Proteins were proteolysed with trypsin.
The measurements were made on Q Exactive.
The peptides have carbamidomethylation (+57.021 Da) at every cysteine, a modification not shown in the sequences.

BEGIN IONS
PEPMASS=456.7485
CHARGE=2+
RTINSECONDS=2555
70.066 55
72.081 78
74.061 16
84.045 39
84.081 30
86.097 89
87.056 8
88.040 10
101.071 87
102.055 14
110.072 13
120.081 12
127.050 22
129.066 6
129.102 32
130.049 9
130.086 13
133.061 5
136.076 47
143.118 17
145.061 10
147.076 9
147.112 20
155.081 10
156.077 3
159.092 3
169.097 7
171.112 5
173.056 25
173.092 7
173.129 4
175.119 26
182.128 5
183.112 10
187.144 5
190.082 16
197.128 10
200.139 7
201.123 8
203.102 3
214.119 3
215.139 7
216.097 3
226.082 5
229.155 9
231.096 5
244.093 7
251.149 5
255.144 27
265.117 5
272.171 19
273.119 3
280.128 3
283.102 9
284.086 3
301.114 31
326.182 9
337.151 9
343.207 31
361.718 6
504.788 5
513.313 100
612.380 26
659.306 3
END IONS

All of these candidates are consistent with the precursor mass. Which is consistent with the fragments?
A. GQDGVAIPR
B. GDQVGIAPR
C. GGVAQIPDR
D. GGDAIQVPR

(B)
The b and y ions that match come to 4 for A, 7 for B, 2 for C and 4 for D.

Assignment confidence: 99%
Peak labels: immonium P = 70.066 | immonium V = 72.081 | immonium Q-NH3 = 84.045 | immonium L/I = 86.097 | immonium D = 88.040 | immonium Q = 101.071 | int(GI-CO) = 143.118 | a2 = 145.061 | int(AP) = 169.097 | int(GI) = 171.112 | b2 = 173.056 | y1 = 175.119 | int(DQ-CO) = 216.097 | int(DQ) = 244.093 | y2-NH3 = 255.144 | y2 = 272.171 | a3 = 273.119 | b3-H2O = 283.102 | b3-NH3 = 284.086 | b3 = 301.114 | y3-NH3 = 326.182 | y3 = 343.207 | y5 = 513.313 | y6 = 612.380